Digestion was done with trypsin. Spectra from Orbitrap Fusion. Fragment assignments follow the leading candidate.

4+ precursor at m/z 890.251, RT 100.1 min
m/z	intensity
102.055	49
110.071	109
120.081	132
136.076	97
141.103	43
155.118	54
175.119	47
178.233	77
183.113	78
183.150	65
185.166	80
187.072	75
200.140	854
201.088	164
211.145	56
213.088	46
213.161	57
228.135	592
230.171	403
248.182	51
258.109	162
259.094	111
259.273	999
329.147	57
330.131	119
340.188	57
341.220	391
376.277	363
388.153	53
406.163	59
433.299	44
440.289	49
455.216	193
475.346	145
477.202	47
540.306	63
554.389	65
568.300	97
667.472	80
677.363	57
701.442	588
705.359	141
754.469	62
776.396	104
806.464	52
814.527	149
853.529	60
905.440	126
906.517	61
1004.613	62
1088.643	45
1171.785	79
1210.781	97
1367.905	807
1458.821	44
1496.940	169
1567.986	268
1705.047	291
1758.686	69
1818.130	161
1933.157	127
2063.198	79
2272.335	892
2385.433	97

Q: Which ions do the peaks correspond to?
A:
| m/z | ion |
|---|---|
| 102.055 | imm E |
| 110.071 | imm H |
| 120.081 | imm F |
| 183.150 | LP-CO internal |
| 185.166 | IV-CO internal |
| 187.072 | GE internal |
| 200.140 | a2 |
| 201.088 | EA internal |
| 211.145 | LP internal |
| 213.161 | IV internal |
| 228.135 | b2 |
| 230.171 | whole tag |
| 258.109 | AGE internal |
| 259.094 | EE internal |
| 329.147 | AGEA internal |
| 330.131 | EAE internal |
| 340.188 | PLE internal |
| 341.220 | b3 |
| 376.277 | y1 |
| 388.153 | EEF-H2O internal |
| 406.163 | EEF internal |
| 440.289 | b4 |
| 455.216 | PLED internal |
| 475.346 | y2 |
| 477.202 | AEEF internal |
| 554.389 | PVK(tmt) internal |
| 568.300 | PLEDL internal |
| 667.472 | PVK(tmt)L internal |
| 701.442 | y4 |
| 705.359 | PLEDLH internal |
| 814.527 | y5 |
| 1171.785 | y6 |
| 1367.905 | y8 |
| 1496.940 | y9 |
| 1567.986 | y10 |
| 1705.047 | y11 |
| 1818.130 | y12 |
| 1933.157 | y13 |
| 2272.335 | y16 |
| 2385.433 | y17 |

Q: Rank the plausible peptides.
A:
1. NIIVAGEAEEFLPLEDLHAEPVK(tmt)LPEVK(tmt) (confident, 99%)

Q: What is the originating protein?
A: 2,3-dihydroxybenzoate-AMP ligase (dhbE, P40871), residues 153 to 180.

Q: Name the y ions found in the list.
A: y1, y2, y4, y5, y6, y8, y9, y10, y11, y12, y13, y16 and y17.